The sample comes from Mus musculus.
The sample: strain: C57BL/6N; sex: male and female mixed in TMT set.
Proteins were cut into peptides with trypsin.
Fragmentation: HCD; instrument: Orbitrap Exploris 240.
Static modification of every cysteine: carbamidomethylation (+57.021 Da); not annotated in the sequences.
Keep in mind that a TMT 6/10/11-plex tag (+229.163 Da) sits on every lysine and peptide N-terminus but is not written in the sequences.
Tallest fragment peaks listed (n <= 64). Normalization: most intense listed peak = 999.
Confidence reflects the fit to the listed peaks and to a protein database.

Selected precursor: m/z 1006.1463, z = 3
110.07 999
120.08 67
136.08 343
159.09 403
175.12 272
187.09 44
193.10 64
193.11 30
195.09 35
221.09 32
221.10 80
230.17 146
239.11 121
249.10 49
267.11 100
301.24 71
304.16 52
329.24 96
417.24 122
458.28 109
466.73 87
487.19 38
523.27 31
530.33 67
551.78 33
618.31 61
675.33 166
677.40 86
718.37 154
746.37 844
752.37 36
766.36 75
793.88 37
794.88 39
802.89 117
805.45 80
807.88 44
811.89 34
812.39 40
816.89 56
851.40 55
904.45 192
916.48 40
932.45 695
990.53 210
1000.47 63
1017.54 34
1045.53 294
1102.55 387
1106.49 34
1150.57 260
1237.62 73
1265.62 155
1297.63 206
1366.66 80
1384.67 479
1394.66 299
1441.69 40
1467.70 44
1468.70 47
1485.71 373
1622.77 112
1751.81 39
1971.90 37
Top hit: VECGAWIGYEHTSFCGQQFILER
Assignment confidence: confident
Competing matches: none close
Modifications: only the fixed ones
Mass error: -1.3 ppm
Explained intensity: 96%
Species: Mus musculus
Observed mass: 3015.417 Da
Residues whose order the peaks leave open: G16-Q17
Ions assigned: 175.12 [y1]; 304.16 [y2]; 417.24 [y3]; 530.33 [y4]; 677.40 [y5]; 805.45 [y6]; 990.53 [y8]; 1150.57 [y9]; 1297.63 [y10]; 1384.67 [y11]; 1485.71 [y12]; 1622.77 [y13]; 811.89 [y13++]; 1751.81 [y14]; 1971.90 [y16]; 329.24 [b1]; 458.28 [b2]; 618.31 [b3]; 675.33 [b4]; 746.37 [b5]; 932.45 [b6]; 1045.53 [b7]; 1102.55 [b8]; 1265.62 [b9]; 1394.66 [b10]; 766.36 [b11++]; 816.89 [b12++]; 1106.49 [b17++]; 916.48 [y7-NH3]; 1366.66 [y11-H2O]; 1467.70 [y12-H2O]; 1468.70 [y12-NH3]; 802.89 [y13-H2O++]; 807.88 [b12-H2O++]; 851.40 [b13-H2O++]; 301.24 [a1]; 718.37 [a5]; 904.45 [a6]; 1017.54 [a7]; 1237.62 [a9]; 1000.47 [p-NH3+++]; 193.10 [int. GY-CO]; 221.09 [int. GY]; 221.10 [int. HT-H2O]; 239.11 [int. HT]; 249.10 [int. EH-H2O]; 267.11 [int. EH]; 487.19 [int. GYEH]; 110.07 [H immonium]; 120.08 [F immonium]; 136.08 [Y immonium]; 159.09 [W immonium]; 230.17 [whole tag]; 812.39 [y13++ isotope]